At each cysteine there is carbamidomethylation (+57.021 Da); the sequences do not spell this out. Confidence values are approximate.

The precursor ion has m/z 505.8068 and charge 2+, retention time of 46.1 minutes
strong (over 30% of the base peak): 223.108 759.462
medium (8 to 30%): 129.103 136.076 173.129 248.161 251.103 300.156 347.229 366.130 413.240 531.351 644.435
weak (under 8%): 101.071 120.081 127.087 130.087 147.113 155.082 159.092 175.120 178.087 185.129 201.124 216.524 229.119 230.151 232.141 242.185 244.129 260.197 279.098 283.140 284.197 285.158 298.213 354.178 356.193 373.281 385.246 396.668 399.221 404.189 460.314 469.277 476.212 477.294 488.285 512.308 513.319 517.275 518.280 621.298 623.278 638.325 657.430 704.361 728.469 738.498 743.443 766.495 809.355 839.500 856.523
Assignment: GPQAANVIKI
Conf.: good, 90%
Also possible: none
Modified residues: none
Monoisotopic mass: 1009.5920 Da
Cleavages seen: 6 of 9
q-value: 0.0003
Precursor neutral mass: 1009.599 Da
Order taken from the database: A5-V7, K9-I10
Matched peaks:
101.07  immonium Q
127.09  a(2)
155.08  b(2)
242.19  y(2)-H2O
260.20  y(2)
283.14  b(3)
354.18  b(4)
373.28  y(3)
477.29  y(9)²⁺
621.30  b(7)-NH3
638.33  b(7)
657.43  y(6)
728.47  y(7)
839.50  y(8)-NH3
856.52  y(8)
Probably mixed in: SYDIALVTK (2+), giving y(1) 147.11, y(2) 248.16, b(2) 251.10, y(3) 347.23, b(3) 366.13, y(4) 460.31, y(5) 531.35, y(6) 644.44, y(7) 759.46

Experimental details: Organism of origin: Cohnella sp. Sample details: strain: 56 VKM B-36720; genome: JAZDQE000000000; material: culture supernatant (secretome); extract: in-gel tryptic digest. Proteolysis: trypsin. Peptides were fragmented with HCD and the spectra were recorded on Q Exactive HF.